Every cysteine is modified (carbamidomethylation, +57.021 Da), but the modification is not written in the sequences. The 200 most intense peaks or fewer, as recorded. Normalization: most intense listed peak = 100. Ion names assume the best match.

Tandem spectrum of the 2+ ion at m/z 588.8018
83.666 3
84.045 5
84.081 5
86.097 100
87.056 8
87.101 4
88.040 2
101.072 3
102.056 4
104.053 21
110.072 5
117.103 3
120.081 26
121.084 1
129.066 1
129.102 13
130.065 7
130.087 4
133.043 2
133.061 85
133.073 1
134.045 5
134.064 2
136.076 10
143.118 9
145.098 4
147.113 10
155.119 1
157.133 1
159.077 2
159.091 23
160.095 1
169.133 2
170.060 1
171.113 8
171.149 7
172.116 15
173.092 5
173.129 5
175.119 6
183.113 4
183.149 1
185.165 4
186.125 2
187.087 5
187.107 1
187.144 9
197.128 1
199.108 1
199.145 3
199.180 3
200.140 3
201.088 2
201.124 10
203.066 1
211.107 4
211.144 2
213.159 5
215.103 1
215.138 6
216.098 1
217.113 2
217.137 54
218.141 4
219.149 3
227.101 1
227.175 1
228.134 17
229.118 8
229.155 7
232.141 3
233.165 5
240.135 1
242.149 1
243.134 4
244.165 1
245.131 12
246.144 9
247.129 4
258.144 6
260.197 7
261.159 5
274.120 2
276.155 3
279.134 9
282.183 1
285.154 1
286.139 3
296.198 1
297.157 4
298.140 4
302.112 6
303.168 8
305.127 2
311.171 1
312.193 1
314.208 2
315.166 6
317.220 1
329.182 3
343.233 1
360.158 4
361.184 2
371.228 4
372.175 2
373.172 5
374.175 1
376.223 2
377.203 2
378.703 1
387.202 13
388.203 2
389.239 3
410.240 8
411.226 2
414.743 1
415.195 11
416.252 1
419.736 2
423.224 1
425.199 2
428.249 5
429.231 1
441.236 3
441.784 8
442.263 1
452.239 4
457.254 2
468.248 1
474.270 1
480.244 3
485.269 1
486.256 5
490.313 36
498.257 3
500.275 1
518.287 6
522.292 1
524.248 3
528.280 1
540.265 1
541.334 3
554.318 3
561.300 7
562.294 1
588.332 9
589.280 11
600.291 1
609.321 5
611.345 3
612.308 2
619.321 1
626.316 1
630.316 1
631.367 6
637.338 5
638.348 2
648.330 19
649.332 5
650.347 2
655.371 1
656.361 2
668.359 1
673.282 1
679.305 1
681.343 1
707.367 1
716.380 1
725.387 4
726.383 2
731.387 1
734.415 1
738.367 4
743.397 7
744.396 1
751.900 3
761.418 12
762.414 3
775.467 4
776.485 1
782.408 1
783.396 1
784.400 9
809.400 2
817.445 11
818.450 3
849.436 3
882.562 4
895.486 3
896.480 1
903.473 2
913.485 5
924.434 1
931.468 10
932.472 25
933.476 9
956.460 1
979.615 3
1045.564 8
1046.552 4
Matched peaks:
  84.045 immonium E-H2O
  84.081 immonium K-NH3
  86.097 immonium L/I
  87.101 immonium L/I M+1
  88.040 immonium D
  102.056 immonium E
  104.053 immonium M
  129.102 y1-H2O
  130.087 y1-NH3
  147.113 y1
  159.091 immonium W
  160.095 immonium W M+1
  217.137 a2
  218.141 a2 M+1
  245.131 b2
  260.197 y2
  360.158 b3
  371.228 y3-H2O
  372.175 internal LEE
  389.239 y3
  415.195 internal LDW
  500.275 y4-H2O
  518.287 y4
  528.280 internal LDWL
  631.367 y5
  817.445 y6
  818.450 y6 M+1
  932.472 y7
  933.476 y7 M+1
  1045.564 y8
Putative peptide: MLDWLEELK
Certainty: high, 99%
Formula: C54H85N11O16S
Precursor error: -0.5 ppm
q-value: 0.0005
Order taken from the database: none
Looks chimeric with: TPLELTWDAESFVEK, 3+, precursor 588.96. Ions: b2 199.108, y2 276.155, b3 312.193, b4 441.236, y4 522.292, b5 554.318, y5 609.321, y6 738.367, y7 809.400, y8 924.434

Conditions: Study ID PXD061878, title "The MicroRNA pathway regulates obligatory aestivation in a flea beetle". The origin of the sample is Psylliodes chrysocephalus. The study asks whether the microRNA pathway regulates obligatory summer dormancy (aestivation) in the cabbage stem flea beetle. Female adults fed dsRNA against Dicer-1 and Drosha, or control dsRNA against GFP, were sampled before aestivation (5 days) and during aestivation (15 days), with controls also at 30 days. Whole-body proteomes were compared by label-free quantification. Whole bodies of four females pooled, urea/thiourea extraction, chloroform/methanol precipitation, trypsin digestion in RapiGest, C18 StageTip cleanup; nano-LC reversed phase on Q Exactive HF, data-dependent top-10 HCD, label-free quantification in MaxQuant. Sample details: material: whole body, adult females (pool of 4). Proteolytic enzyme: trypsin. Ions fragmented via HCD.